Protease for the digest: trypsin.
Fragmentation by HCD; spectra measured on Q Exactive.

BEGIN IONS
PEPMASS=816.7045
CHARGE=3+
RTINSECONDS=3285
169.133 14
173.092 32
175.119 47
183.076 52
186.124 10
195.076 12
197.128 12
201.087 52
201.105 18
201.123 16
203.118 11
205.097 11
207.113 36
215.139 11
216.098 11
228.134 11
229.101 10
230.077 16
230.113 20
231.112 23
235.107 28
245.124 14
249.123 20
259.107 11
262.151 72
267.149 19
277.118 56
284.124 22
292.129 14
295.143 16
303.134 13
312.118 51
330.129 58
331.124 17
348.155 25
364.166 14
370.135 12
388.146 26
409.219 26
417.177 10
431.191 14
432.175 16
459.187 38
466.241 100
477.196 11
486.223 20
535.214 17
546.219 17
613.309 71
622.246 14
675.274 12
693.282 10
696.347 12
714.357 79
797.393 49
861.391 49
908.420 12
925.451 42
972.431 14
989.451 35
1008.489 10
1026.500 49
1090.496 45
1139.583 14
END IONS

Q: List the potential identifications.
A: EAEFFSFGTNDLTQM(ox)TFGFSR (high, 90%)

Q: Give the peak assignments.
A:
y1 175.119
y2 262.151
y3 409.219
y4 466.241
y5 613.309
y6 714.357
y7 861.391
y8 989.451
y9 1090.496
b2 201.087
b3 330.129
b4 477.196
y2-NH3 245.124
y6-H2O 696.347
y7-CH4SO 797.393
y8-CH4SO 925.451
y8-NH3 972.431
y8-H2O++ 486.223
y9-CH4SO 1026.500
y10-CH4SO 1139.583
b2-H2O 183.076
b3-H2O 312.118
b4-H2O 459.187
b6-H2O 693.282
a2 173.092
internal LT-H2O 197.128
internal FG 205.097
internal FS-CO 207.113
internal LT 215.139
internal TN 216.098
internal ND 230.077
internal TQ 230.113
internal TF-H2O 231.112
internal FS 235.107
internal TF 249.123
internal EF-H2O 259.107
internal FF-CO 267.149
internal EF 277.118
internal SFG 292.129
internal FF 295.143
internal TND 331.124
internal AEF 348.155
internal GTND 388.146

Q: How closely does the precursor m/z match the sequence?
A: That is an error of +7.2 ppm, since the calculated m/z is 816.6986.

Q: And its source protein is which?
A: Pyruvate, phosphate dikinase (GKD85_04120, A0A3R6D8P8, Faecalibacterium prausnitzii), residues 771 to 791 (not unique: other genes encoding it, 23).

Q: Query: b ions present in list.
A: b2, b3 and b4.

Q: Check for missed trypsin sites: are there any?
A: No missed cleavages.